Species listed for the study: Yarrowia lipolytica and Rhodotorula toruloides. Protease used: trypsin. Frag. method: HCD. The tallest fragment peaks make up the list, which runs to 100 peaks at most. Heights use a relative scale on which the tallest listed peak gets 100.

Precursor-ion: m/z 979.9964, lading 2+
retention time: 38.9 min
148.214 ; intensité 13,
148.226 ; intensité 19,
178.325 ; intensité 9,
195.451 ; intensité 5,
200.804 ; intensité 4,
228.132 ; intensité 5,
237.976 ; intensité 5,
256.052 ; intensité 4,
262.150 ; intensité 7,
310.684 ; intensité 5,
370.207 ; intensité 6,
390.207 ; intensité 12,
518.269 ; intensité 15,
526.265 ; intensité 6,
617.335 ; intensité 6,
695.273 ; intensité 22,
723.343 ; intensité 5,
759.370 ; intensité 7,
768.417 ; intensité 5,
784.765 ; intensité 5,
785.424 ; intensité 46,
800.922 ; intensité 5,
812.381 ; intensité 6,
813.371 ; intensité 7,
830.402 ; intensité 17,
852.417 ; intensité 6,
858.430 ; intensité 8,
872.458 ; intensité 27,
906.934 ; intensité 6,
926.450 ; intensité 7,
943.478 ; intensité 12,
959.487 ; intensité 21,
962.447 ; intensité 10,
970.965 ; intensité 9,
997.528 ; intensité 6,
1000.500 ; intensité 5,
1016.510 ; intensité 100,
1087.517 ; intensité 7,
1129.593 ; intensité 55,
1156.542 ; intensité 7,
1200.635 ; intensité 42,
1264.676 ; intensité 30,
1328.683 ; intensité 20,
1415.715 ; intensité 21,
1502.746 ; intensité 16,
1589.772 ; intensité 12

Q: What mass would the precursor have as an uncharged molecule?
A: The value is 1957.978 Da, the product of (m/z − 1.00728) and 2.

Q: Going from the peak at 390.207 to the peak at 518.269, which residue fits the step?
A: Subtraction gives 128.062, which matches the residue mass of glutamine (Q) (128.059).

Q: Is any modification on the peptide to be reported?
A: No, there is none to report.

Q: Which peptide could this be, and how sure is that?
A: {"AAINSSSQALGSSPAVQGASR": "99%"}

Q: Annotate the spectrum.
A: 228.132 int. IN, 262.150 y2, 370.207 b4, 390.207 y4, 518.269 y5, 526.265 b6-H2O, 617.335 y6, 759.370 b8, 785.424 y8, 812.381 b9-H2O, 813.371 b9-NH3, 830.402 b9, 852.417 y18++, 872.458 y9, 926.450 b10-NH3, 943.478 b10, 959.487 y10, 1000.500 b11, 1016.510 y11, 1087.517 b12, 1129.593 y12, 1156.542 b13-H2O, 1200.635 y13, 1328.683 y14, 1415.715 y15, 1502.746 y16, 1589.772 y17

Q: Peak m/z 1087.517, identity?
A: The signal at m/z 1087.517 corresponds to b12, namely the first 12 residues (AAINSSSQALGS), charge 1+.